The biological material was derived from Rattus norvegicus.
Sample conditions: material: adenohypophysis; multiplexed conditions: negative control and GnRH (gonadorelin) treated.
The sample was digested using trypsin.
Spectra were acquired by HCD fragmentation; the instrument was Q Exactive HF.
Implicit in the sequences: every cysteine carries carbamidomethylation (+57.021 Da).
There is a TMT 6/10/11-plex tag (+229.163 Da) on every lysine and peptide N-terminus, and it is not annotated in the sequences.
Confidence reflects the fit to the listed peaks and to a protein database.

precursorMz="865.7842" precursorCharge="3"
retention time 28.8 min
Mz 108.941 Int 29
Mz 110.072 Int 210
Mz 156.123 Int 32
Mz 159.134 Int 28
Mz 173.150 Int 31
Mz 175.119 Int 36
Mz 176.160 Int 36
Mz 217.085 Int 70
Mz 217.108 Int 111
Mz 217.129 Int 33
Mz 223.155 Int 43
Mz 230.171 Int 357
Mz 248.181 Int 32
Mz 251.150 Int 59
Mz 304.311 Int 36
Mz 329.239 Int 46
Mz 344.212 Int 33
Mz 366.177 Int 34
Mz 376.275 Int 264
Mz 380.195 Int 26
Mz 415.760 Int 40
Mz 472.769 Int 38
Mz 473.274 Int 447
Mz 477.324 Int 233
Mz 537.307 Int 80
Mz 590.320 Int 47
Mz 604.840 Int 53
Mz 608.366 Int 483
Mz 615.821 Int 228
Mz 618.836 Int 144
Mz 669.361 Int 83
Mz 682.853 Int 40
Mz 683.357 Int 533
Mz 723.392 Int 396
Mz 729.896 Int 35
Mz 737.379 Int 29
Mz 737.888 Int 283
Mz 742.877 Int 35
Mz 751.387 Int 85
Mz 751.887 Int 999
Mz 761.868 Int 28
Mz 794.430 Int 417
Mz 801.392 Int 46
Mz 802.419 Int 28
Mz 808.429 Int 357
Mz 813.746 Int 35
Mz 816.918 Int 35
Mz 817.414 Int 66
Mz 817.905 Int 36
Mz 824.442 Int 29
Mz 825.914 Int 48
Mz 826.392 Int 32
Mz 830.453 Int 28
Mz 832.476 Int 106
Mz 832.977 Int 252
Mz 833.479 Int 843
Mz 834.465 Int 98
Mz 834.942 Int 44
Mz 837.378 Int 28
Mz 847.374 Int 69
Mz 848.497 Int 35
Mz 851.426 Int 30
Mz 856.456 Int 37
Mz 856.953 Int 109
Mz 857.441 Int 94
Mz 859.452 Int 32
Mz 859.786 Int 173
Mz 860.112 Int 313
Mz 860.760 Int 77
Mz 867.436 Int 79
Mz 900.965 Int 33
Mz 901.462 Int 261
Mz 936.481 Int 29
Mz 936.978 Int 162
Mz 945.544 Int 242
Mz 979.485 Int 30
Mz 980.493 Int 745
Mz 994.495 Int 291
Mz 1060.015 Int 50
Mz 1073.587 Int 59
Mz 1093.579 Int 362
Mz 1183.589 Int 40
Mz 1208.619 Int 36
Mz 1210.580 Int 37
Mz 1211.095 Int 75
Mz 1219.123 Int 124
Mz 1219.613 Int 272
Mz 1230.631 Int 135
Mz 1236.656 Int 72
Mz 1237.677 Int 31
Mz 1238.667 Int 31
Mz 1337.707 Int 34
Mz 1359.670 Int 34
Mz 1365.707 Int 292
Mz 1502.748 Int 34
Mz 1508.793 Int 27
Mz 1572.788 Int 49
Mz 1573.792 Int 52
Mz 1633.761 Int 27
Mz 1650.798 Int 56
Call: NKEDQYEHLDAADMTK
Confidence: firm, 99%
Backbone bonds with an ion: 13 of 15 | Organism: Rattus norvegicus | Stretches of unproven order: K2-E3, D10-A11
Interpreted peaks:
imm. H	110.07
int. HL-CO	223.16
intact tag	230.17
int. HL	251.15
b1	344.21
int. HLD	366.18
y1	376.28
int. EHL	380.20
b3^2	415.76
b4^2	473.27
y2	477.32
b5^2	537.31
y3	608.37
y9^2	615.82
b6^2	618.84
b7^2	683.36
y4	723.39
b8-H2O^2	742.88
y15^3	751.39
b8^2	751.89
y11^2	761.87
y5	794.43
b9^2	808.43
y12^2	825.91
precursor-H2O^3	859.79
precursor-NH3^3	860.11
b11^2	901.46
b12^2	936.98
b4	945.54
y7	980.49
b13^2	994.50
b14^2	1060.02
y8	1093.58
y9	1230.63
b6	1236.66
a7	1337.71
y10	1359.67
b7	1365.71
y12-NH3	1633.76
y12	1650.80